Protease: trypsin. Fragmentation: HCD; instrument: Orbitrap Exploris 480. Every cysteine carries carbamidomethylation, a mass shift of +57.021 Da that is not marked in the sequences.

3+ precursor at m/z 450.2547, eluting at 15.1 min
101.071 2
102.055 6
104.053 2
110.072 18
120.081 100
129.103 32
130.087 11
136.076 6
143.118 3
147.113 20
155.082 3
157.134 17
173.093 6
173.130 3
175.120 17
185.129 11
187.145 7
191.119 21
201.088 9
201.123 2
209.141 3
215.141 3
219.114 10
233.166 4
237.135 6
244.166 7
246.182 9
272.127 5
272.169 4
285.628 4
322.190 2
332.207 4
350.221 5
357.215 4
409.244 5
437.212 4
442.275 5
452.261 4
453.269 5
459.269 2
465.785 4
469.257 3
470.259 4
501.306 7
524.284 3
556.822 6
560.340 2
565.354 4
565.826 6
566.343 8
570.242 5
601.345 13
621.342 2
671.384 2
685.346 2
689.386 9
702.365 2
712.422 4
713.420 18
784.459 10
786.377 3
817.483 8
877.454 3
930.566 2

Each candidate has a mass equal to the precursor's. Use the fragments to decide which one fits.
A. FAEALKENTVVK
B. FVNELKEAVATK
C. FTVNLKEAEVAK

Pick A, FAEALKENTVVK. Looking at matched b and y ions, we get 13 for A, 2 for B and 2 for C.

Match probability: 99%
Fragment annotation: 102.055 imm. E | 120.081 imm. F | 129.103 y1-H2O | 130.087 y1-NH3 | 147.113 y1 | 157.134 AL-CO internal | 173.093 AE-CO internal | 173.130 y3++ | 185.129 AL internal | 191.119 a2 | 201.088 AE internal | 201.123 TV internal | 215.141 y4-NH3++ | 219.114 b2 | 246.182 y2 | 272.127 AEA internal | 409.244 y7++ | 465.785 y8++ | 501.306 y9++ | 556.822 y10-H2O++ | 560.340 y5 | 565.826 y10++ | 601.345 y11++ | 689.386 y6 | 817.483 y7 | 930.566 y8